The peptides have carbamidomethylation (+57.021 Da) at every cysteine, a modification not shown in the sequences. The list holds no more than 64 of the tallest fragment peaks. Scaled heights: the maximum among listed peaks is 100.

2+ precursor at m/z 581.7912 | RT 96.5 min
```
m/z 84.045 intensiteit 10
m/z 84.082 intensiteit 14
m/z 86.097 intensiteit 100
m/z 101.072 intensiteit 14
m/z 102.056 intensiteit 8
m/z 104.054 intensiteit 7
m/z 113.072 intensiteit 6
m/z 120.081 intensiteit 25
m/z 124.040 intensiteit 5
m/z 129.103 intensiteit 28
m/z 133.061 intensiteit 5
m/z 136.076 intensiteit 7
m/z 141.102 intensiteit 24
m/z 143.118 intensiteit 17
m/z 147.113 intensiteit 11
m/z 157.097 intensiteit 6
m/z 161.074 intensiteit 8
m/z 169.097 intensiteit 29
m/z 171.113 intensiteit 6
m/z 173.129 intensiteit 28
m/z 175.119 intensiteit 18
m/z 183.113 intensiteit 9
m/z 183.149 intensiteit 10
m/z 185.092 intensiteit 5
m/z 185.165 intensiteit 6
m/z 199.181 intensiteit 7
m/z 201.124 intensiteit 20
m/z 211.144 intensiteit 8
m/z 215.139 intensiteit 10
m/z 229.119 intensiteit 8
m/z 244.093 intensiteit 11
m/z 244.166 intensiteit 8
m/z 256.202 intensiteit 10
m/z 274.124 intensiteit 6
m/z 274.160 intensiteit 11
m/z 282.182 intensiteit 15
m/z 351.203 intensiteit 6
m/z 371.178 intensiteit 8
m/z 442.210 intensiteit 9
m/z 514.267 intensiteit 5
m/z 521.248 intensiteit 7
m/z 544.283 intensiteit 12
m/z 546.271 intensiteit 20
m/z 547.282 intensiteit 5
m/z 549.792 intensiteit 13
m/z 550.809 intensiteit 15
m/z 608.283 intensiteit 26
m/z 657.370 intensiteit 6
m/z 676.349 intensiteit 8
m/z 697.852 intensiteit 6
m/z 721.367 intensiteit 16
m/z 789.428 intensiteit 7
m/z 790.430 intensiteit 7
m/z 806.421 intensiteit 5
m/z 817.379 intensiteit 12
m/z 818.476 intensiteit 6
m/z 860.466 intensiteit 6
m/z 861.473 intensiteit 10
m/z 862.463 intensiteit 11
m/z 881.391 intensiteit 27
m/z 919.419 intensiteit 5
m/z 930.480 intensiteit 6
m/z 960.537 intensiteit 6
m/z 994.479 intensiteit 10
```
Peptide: APLCISAAM[Oxidation]GR (99%)
Modifications: oxidation on M9; Chemical formula: C47H83N15O15S2; Error: +3.8 ppm; Precursor neutral mass: 1161.568 Da
Ion assignments:
86.097  immonium L/I
169.097  b2
881.391  y8
608.283  y6
141.102  a2
546.271  y10²⁺
175.119  y1
721.367  y7
282.182  b3
549.792  p-CH4SO²⁺
544.283  y6-CH4SO
994.479  y9
442.210  b4
371.178  internal-PLC
104.054  immonium M
521.248  y5
930.480  y9-CH4SO
657.370  y7-CH4SO

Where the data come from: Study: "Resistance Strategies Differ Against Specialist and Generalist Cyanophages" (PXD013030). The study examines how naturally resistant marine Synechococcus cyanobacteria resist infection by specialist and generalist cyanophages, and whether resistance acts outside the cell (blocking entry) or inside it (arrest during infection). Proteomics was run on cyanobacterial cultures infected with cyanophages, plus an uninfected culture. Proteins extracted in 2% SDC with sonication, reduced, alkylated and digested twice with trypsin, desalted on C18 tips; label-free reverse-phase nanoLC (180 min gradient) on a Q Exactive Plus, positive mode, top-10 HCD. Sample conditions: organism: Synechococcus; treatment: cyanophage infection. Digestion of the proteins employed trypsin. Spectra were acquired by HCD fragmentation.